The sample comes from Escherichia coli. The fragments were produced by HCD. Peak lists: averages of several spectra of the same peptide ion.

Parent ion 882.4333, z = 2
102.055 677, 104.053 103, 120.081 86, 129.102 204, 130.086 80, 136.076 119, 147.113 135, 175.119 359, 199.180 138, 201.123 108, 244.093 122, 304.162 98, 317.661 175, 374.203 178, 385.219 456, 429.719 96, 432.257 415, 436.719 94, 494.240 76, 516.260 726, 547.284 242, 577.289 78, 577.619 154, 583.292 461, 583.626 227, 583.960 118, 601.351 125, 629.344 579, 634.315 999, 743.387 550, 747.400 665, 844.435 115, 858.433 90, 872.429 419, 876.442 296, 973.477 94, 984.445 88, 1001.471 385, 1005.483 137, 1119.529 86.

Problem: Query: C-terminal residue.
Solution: Residue: arginine (R).

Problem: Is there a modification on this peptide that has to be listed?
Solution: Yep: oxidation on M4.

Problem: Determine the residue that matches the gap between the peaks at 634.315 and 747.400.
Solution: The match is leucine or isoleucine (L/I): gap 113.085, residue mass 113.084.

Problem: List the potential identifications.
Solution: RLDM(+15.99)LNEELSDKER
ID confidence: 99%
Other contenders: n/a

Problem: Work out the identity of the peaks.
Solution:
- 634.315: y5+
- 102.055: immonium E
- 747.400: y6+
- 385.219: b3+
- 432.257: y3+
- 175.119: y1+
- 876.442: y7+
- 547.284: y4+
- 1005.483: y8+
- 104.053: immonium M
- 304.162: y2+
- 429.719: y7-H2O++
- 858.433: y7-H2O+
- 1119.529: y9+
- 494.240: y8-H2O++